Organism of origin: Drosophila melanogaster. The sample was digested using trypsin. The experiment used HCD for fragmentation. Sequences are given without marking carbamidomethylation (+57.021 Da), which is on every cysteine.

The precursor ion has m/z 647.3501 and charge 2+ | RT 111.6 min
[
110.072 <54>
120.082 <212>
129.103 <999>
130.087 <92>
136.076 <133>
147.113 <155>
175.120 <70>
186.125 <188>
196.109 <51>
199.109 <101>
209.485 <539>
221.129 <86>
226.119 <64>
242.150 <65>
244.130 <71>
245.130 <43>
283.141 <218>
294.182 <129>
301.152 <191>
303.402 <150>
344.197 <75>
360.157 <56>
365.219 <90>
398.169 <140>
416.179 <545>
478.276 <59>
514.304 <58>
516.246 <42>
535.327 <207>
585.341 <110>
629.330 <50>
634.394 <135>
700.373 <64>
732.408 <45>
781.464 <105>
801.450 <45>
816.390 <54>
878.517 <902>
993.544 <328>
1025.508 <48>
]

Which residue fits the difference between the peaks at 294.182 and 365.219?
The peaks are 71.037 apart, matching alanine (A) with residue mass 71.037.

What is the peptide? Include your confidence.
* DGKDPFVGLAFK, firm, 99%

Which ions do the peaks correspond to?
129.10 [y(1)-H2O], 878.52 [y(8)], 416.18 [b(4)], 993.54 [y(9)], 283.14 [b(3)-H2O], 120.08 [imm F], 535.33 [y(5)], 301.15 [b(3)], 186.13 [int(GK)], 147.11 [y(1)], 398.17 [b(4)-H2O], 634.39 [y(6)], 294.18 [y(2)], 585.34 [int(PFVGLA)], 781.46 [y(7)], 130.09 [y(1)-NH3], 365.22 [y(3)], 344.20 [int(PFV)], 244.13 [int(KD)], 242.15 [int(GLA)], 514.30 [int(PFVGL)], 360.16 [int(DPF)], 816.39 [b(8)], 245.13 [int(PF)]